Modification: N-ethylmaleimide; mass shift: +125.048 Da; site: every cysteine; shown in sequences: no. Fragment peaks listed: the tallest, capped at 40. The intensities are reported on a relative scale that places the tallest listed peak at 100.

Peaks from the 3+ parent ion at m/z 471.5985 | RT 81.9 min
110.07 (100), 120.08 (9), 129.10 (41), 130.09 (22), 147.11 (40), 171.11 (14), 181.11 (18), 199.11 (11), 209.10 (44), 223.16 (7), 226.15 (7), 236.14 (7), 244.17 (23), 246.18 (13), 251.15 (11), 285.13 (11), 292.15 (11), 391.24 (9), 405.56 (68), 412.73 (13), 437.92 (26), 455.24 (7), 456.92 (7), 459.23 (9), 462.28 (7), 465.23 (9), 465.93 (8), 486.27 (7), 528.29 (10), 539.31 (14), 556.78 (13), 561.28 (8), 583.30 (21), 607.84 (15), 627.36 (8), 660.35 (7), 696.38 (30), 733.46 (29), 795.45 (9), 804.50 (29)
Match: TPHLVTHVHFPK
Assignment confidence: secure
Close rivals: none in contention
Chemical formula: C67H101N19O15; Calculated mass: 1411.7725 Da; Precursor error: +0.9 ppm; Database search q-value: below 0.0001; Precursor neutral mass: 1411.774 Da; Order not fixed by the main ion series: L4-H7
Fragment assignments: 147.11 is y1, 244.17 is y2, 391.24 is y3, 528.29 is y4, 627.36 is y5, 539.31 is y9²⁺, 607.84 is y10²⁺, 405.56 is y10³⁺, 437.92 is y11³⁺, 199.11 is b2, 129.10 is y1-H2O, 130.09 is y1-NH3, 226.15 is y2-H2O, 171.11 is a2, 110.07 is Imm-H, 120.08 is Imm-F

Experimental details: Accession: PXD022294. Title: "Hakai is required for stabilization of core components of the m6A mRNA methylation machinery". The sample derives from Drosophila melanogaster. Sample details: strain: S2R+; material: cells; genotype: control knockdown (lacZ dsRNA). Enzyme used for proteolysis: trypsin. Setup: Q Exactive Plus, HCD.